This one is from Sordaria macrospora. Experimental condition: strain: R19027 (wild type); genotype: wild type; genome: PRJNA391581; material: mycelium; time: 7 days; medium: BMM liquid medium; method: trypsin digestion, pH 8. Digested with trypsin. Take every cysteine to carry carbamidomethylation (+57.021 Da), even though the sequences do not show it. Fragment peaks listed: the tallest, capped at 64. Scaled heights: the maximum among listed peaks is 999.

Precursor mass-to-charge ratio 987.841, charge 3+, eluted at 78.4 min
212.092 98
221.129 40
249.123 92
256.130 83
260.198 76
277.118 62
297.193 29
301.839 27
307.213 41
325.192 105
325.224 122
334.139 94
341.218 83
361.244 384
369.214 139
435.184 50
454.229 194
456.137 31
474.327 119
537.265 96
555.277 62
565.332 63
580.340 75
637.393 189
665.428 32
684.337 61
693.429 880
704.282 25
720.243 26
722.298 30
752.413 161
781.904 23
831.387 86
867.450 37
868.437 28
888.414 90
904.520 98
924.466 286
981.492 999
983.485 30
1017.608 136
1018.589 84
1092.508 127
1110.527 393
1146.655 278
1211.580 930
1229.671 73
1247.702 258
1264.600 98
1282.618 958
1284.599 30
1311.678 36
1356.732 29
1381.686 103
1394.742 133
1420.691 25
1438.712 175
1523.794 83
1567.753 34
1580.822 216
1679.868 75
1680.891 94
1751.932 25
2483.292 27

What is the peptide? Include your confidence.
{"KPVPSAIPNIETFEGVATEGGDDYITLK": "confident"}

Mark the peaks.
221.129 -> TF-CO internal; 249.123 -> TF internal; 256.130 -> PSA internal; 260.198 -> y2; 277.118 -> FE internal; 307.213 -> b3-H2O; 325.224 -> b3; 334.139 -> FEG internal; 361.244 -> y3; 369.214 -> PSAI internal; 454.229 -> y8-NH3++; 474.327 -> y4; 555.277 -> PNIET internal; 565.332 -> PVPSAI internal; 580.340 -> b6; 637.393 -> y5; 693.429 -> b7; 752.413 -> y6; 781.904 -> b15-H2O++; 867.450 -> y7; 904.520 -> b9; 924.466 -> y8; 981.492 -> y9; 1017.608 -> b10; 1092.508 -> y10-H2O; 1110.527 -> y10; 1146.655 -> b11; 1211.580 -> y11; 1229.671 -> b12-H2O; 1247.702 -> b12; 1264.600 -> y12-H2O; 1282.618 -> y12; 1381.686 -> y13; 1394.742 -> b13; 1420.691 -> y14-H2O; 1438.712 -> y14; 1523.794 -> b14; 1567.753 -> y15; 1580.822 -> b15

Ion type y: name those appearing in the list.
y2, y3, y4, y5, y6, y7, y8, y9, y10, y11, y12, y13, y14 and y15.